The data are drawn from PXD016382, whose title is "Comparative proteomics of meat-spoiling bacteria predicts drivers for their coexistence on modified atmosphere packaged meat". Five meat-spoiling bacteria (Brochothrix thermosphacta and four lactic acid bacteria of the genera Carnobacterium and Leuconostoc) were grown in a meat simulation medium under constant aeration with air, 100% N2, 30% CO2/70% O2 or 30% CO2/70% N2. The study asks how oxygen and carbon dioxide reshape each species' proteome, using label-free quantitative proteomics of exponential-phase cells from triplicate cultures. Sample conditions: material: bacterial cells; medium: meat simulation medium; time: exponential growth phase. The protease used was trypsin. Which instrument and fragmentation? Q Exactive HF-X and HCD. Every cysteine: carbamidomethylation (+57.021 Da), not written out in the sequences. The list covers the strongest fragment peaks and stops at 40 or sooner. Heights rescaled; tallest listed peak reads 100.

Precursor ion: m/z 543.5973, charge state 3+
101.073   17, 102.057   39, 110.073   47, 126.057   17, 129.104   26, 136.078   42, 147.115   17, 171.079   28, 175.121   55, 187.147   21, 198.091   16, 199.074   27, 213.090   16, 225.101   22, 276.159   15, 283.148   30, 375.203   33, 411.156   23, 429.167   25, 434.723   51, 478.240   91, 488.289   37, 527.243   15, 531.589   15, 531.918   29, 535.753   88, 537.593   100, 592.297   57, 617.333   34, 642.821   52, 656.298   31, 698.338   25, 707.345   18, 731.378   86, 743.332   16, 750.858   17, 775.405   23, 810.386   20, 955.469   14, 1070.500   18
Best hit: QSETLDSHNELAER
Posterior probability: 99%
Other contenders: nothing close
Molecular formula: C65H105N21O28
Calculated mass: 1627.7438 Da
Precursor mass error: +16.1 ppm
Bond coverage: 12 of 13
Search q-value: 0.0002
Source protein: Large ribosomal subunit assembly factor BipA (typA, A0AAW9JUU0)
Residues: 30-43
Measured neutral mass: 1627.770 Da
Fragment ions:
101.07	a1+
102.06	imm(E)
110.07	imm(H)
175.12	y1+
198.09	b2-H2O+
199.07	b2-NH3+
225.10	int SH
375.20	y3+
429.17	b4-NH3+
434.72	y7++
478.24	y8++
488.29	y4+
527.24	y9-NH3++
535.75	y9++
537.59	precursor-H2O+++
592.30	y10++
617.33	y5+
642.82	y11++
656.30	b6-H2O+
698.34	y12-H2O++
707.35	y12++
731.38	y6+
743.33	b7-H2O+
750.86	y13++
955.47	y8+
1070.50	y9+